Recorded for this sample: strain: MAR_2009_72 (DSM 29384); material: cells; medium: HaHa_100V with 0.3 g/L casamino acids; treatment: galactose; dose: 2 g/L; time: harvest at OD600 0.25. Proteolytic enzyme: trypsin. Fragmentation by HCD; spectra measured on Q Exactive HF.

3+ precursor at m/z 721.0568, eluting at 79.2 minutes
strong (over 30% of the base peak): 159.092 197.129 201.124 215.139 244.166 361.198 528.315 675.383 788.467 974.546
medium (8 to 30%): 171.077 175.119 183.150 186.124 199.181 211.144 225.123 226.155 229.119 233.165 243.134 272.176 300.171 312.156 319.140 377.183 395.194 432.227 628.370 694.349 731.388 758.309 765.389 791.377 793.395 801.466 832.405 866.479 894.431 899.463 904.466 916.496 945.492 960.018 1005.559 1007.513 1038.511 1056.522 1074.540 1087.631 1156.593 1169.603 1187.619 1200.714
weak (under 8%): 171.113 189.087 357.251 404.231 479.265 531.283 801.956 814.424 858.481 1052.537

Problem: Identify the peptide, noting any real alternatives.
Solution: ELSTEDTGKLIWLFGNLPK, secure

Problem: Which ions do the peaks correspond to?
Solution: {"y2": 244.166, "y3": 357.251, "y5": 528.315, "y6": 675.383, "y7": 788.467, "y8": 974.546, "y9": 1087.631, "y10": 1200.714, "y16^2": 916.496, "y17^2": 960.018, "b2": 243.134, "b10": 1074.540, "b11": 1187.619, "y2-H2O": 226.155, "y8-NH3^2": 479.265, "b2-H2O": 225.123, "b3-H2O": 312.156, "b10-H2O": 1056.522, "b11-H2O": 1169.603, "a2": 215.139, "ST-H2O internal": 171.077, "LP-CO internal": 183.150, "GK internal": 186.124, "ST internal": 189.087, "LS internal": 201.124, "LP internal": 211.144, "IW-CO internal": 272.176, "IW internal": 300.171, "FGN internal": 319.140, "LFGN internal": 432.227, "W immonium": 159.092}